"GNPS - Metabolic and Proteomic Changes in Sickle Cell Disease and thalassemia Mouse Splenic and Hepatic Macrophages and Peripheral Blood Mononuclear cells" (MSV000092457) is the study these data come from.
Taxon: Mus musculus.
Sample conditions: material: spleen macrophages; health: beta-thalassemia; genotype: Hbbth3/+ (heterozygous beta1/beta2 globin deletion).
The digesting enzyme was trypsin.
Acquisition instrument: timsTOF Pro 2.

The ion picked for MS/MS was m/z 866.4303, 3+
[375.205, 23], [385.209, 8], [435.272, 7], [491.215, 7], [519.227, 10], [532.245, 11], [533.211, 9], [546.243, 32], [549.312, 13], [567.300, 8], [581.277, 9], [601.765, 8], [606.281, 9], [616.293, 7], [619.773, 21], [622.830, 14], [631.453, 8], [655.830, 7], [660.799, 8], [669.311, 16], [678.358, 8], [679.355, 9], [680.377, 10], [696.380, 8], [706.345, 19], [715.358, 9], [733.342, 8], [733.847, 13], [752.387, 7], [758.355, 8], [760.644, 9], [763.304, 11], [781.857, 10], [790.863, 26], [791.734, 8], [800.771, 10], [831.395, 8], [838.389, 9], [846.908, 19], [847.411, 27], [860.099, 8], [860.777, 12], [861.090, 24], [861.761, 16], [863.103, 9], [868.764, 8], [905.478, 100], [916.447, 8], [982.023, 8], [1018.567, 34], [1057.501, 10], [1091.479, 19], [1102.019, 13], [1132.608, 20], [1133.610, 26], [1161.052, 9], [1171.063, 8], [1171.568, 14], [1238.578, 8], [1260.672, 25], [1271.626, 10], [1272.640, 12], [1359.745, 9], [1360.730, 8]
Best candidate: KM(+15.99)VTTEC(+57.02)PQFVQNINIENLFR
Est. probability: 99%
Mods: oxidation on M2 and carbamidomethylation on C7 | Elemental formula: C113H181N31O35S2 | Intensity explained: 55% | Bonds covered: 11 of 20 | Source protein: Protein S100-A8 (S100a8, P27005) | Position in protein: 36-56 | Observed mass: 2596.269 Da
Explained peaks: {"375.205": "b3", "435.272": "y3", "546.243": "b9(2+)", "549.312": "y4", "619.773": "b10(2+)", "660.799": "b11-NH3(2+)", "669.311": "b11(2+)", "678.358": "y5", "680.377": "y11(2+)", "706.345": "b6", "733.342": "b12(2+)", "733.847": "b12(2+) M+1", "781.857": "b13-NH3(2+)", "838.389": "b14-NH3(2+)", "846.908": "b14(2+)", "847.411": "b14(2+) M+1", "905.478": "y7", "1018.567": "y8", "1091.479": "b9", "1132.608": "y9", "1133.610": "y9 M+1", "1238.578": "b10", "1260.672": "y10", "1359.745": "y11"}